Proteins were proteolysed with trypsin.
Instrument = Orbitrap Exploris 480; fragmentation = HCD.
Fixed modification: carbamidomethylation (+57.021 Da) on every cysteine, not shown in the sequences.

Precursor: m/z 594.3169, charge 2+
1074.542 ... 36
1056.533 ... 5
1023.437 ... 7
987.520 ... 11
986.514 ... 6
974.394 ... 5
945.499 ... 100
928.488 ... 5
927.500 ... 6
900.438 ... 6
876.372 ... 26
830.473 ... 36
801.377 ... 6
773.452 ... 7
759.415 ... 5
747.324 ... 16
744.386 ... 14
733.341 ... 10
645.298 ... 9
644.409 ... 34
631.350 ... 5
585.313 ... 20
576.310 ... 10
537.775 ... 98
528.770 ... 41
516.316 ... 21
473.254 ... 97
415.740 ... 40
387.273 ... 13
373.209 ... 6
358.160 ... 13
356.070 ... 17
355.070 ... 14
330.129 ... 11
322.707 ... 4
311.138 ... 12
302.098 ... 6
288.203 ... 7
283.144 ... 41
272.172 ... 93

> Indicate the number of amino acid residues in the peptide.
10 residues long.

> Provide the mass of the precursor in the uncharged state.
1186.619 Da, from (m/z − 1.00728) × 2.

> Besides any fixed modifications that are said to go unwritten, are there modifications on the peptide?
No, none to report.

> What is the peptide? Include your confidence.
IEDGEKEVLR
Conf.: near certain, 99%

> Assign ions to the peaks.
288.203 y2; 302.098 int EDG; 322.707 y5++; 358.160 b3; 387.273 y3; 415.740 y7++; 473.254 y8++; 516.316 y4; 528.770 y9-H2O++; 537.775 y9++; 585.313 precursor-H2O++; 644.409 y5; 773.452 y6; 830.473 y7; 900.438 b8; 945.499 y8; 1056.533 y9-H2O; 1074.542 y9

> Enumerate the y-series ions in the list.
y2, y3, y4, y5, y6, y7, y8 and y9.

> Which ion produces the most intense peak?
m/z 945.499 represents y8, namely the last 8 residues (DGEKEVLR), charge 1+.

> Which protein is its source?
RNA polymerase sigma factor RpoD (rpoD, P17531), residues 224 to 233; the same sequence is also encoded elsewhere (other genes: 1).

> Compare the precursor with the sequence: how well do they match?
From the calculated m/z, 594.3170, an error of -0.1 ppm follows.